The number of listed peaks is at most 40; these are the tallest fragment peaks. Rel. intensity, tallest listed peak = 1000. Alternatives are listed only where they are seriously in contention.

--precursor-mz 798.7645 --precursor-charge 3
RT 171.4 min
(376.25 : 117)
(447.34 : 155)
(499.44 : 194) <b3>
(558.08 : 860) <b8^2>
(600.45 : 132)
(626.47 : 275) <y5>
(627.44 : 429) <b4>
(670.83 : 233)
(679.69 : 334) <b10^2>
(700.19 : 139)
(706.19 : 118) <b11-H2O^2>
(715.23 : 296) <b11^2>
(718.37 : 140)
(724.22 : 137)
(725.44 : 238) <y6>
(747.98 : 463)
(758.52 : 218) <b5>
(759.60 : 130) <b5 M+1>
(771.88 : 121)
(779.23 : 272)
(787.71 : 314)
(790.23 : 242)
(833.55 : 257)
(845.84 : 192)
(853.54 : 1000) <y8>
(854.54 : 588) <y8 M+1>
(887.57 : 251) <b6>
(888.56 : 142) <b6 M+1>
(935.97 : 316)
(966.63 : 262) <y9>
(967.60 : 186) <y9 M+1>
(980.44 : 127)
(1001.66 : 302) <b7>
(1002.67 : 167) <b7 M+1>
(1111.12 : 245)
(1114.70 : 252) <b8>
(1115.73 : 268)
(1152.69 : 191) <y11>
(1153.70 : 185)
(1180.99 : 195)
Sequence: (+229.16)-AVVQMENLQDAIGAVNSLHR, near certain
Modifications: a TMT 6/10/11-plex tag on the N-terminus | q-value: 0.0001 | Organism: Homo sapiens | Precursor neutral mass: 2393.272 Da | Stretches of unproven order: A1-V3, G13-A14, N16-R20

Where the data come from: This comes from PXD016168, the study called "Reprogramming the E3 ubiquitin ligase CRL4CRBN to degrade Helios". The sample material stems from Homo sapiens. Sample conditions: run type: fraction series; strain: Jurkat; material: cells; health: T-cell acute lymphoblastic leukemia cell line; time: 4 hours; tmt channels: vehicle (DMSO) x3, ALV1 1 µM, ALV2 1 µM; fraction: 14. The proteins were cleaved with trypsin. Data were collected with CID fragmentation on Orbitrap Fusion Lumos. Fragments were measured at unit resolution, so match them within 0.5 m/z.